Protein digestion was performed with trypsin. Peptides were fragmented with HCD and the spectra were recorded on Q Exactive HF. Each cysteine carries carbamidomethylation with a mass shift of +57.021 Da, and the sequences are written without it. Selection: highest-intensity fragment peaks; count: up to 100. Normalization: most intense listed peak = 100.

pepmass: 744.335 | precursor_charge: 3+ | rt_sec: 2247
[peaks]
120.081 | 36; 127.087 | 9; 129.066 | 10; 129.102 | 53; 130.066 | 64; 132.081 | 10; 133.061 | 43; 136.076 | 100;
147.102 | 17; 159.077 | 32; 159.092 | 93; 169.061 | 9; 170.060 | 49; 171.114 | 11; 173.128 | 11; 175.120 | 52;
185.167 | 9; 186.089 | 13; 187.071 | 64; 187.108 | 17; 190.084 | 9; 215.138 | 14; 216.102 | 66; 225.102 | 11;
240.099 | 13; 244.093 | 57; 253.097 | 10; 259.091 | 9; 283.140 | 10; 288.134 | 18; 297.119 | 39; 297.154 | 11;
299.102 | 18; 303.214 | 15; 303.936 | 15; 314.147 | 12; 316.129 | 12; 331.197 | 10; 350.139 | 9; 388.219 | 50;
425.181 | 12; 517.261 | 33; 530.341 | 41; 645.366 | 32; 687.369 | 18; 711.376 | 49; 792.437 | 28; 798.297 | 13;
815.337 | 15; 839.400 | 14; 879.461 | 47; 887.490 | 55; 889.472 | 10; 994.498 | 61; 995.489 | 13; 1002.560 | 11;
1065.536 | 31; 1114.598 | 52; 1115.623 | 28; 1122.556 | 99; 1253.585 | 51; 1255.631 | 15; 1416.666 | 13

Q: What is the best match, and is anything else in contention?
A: {"WEQGQADYMGADSFDNIKR": "99%"}

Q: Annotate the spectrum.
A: 120.081 immonium F | 129.066 int. GA | 136.076 immonium Y | 159.077 int. AD-CO | 159.092 immonium W | 175.120 y_1 | 186.089 int. QG | 187.071 int. AD | 244.093 int. GAD | 288.134 a_2 | 303.214 y_2 | 314.147 int. QGQ | 316.129 b_2 | 530.341 y_4 | 645.366 y_5 | 792.437 y_6 | 798.297 b_7-NH3 | 815.337 b_7 | 879.461 y_7 | 994.498 y_8 | 1065.536 y_9 | 1122.556 y_10 | 1253.585 y_11 | 1416.666 y_12

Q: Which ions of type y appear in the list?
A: y1, y2, y4, y5, y6, y7, y8, y9, y10, y11 and y12.